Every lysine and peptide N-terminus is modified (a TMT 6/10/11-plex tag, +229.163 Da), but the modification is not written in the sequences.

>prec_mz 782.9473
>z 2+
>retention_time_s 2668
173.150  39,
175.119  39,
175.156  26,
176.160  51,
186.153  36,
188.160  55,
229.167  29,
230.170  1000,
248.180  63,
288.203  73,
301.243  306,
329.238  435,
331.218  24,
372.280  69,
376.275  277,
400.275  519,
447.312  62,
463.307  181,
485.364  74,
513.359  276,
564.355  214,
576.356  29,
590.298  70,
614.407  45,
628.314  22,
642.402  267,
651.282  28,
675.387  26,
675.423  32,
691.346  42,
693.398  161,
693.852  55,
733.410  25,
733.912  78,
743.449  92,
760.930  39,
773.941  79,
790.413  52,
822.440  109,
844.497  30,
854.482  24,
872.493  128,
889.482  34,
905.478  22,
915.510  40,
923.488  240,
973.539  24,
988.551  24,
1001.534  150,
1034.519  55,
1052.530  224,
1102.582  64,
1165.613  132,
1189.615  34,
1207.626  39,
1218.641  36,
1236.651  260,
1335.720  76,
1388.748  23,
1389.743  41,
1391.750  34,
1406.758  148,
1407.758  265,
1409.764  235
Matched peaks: 376.275 y1+, 463.307 y2+, 564.355 y3+, 693.398 y4+, 822.440 y5+, 923.488 y6+, 1052.530 y7+, 1165.613 y8+, 1236.651 y9+, 329.238 b1+, 400.275 b2+, 513.359 b3+, 642.402 b4+, 743.449 b5+, 872.493 b6+, 1001.534 b7+, 1102.582 b8+, 1189.615 b9+, 675.387 y4-H2O+, 905.478 y6-H2O+, 1034.519 y7-H2O+, 1218.641 y9-H2O+, 854.482 b6-H2O+, 301.243 a1+, 372.280 a2+, 485.364 a3+, 614.407 a4+, 844.497 a6+, 973.539 a7+, 773.941 p-H2O++, 230.170 cleaved tag
Call: VAIETEETSK
Reliability: confident
Modifications: only the fixed ones
Share of listed intensity explained: 74%
Protein's organism: Drosophila melanogaster
Observed mass: 1563.880 Da
Order taken from the database: none
Probably co-isolated: TSGDTVVVEAK (2+), giving 447.312 y2+, 576.356 y3+, 590.298 b4+, 675.423 y4+, 691.346 b5+, 790.413 b6+, 889.482 b7+, 988.551 b8+

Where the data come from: Organism(s): Drosophila melanogaster. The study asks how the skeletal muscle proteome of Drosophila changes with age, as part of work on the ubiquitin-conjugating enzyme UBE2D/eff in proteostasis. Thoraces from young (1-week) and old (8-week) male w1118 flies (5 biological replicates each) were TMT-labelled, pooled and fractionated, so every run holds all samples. Thoraces (50 per sample) homogenised in 8 M urea, LysC/trypsin digestion, TMT 10-plex labelling, pooled, basic pH reverse-phase fractionation, acidic pH C18 nanoLC-MS/MS on Orbitrap Fusion, data-dependent HCD. Experimental condition: run type: fraction series; strain: w1118; material: thorax (skeletal muscle), male; mixed conditions: age 1 week and 8 weeks; fraction: 7. The digest was prepared with trypsin. Fragmentation: HCD; instrument: Orbitrap Fusion.